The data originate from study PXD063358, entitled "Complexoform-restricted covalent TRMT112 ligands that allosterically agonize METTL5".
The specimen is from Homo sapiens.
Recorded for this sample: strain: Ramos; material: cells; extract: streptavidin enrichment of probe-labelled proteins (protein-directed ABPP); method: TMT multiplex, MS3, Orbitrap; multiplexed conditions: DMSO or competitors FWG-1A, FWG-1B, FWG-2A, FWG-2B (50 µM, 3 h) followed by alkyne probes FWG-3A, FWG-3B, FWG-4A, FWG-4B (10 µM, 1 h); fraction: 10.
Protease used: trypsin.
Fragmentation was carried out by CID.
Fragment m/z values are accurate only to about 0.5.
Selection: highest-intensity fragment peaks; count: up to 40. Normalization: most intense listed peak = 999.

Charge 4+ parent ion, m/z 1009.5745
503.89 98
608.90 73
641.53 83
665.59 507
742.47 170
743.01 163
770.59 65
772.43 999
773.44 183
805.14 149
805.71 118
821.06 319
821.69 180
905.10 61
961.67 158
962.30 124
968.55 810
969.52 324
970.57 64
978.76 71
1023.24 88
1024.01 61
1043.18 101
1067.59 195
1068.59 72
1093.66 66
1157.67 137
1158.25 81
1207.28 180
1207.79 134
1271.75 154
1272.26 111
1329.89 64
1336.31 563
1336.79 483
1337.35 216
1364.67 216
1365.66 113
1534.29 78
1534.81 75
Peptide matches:
  (tmtpro)-K(tmtpro)LGVPLLPLTPAIYTGAVEEPAEVPVPEQGWR (99%)
Calculated mass: 4034.2742 Da | Error: -1.3 ppm | Backbone bonds with an ion: 16 of 31 | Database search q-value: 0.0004 | Protein: Malonate--CoA ligase ACSF3, mitochondrial (ACSF3, Q4G176) | Protein positions: 162-193 | Neutral mass: 4034.269 Da | Order taken from the database: K1-V4, P5-L6, P8-L9, P11-A12, G16-A17, P21-E23, P25-V26, P27-R32
Peaks accounted for:
503.89 98 b4^2
608.90 73 b6^2
641.53 83 ?
665.59 507 b7^2
742.47 170 ?
743.01 163 ?
770.59 65 b9^2
772.43 999 y6
773.44 183 y6 M+1
805.14 149 ?
805.71 118 ?
821.06 319 b10^2
821.69 180 ?
905.10 61 b12^2
961.67 158 b13^2
962.30 124 ?
968.55 810 y8
969.52 324 y8 M+1
970.57 64 ?
978.76 71 a4
1023.24 88 ?
1024.01 61 ?
1043.18 101 b14^2
1067.59 195 y9
1068.59 72 y9 M+1
1093.66 66 b15^2
1157.67 137 b17^2
1158.25 81 ?
1207.28 180 b18^2
1207.79 134 ?
1271.75 154 b19^2
1272.26 111 ?
1329.89 64 b7
1336.31 563 b20^2
1336.79 483 ?
1337.35 216 ?
1364.67 216 y12
1365.66 113 y12 M+1
1534.29 78 b24^2
1534.81 75 ?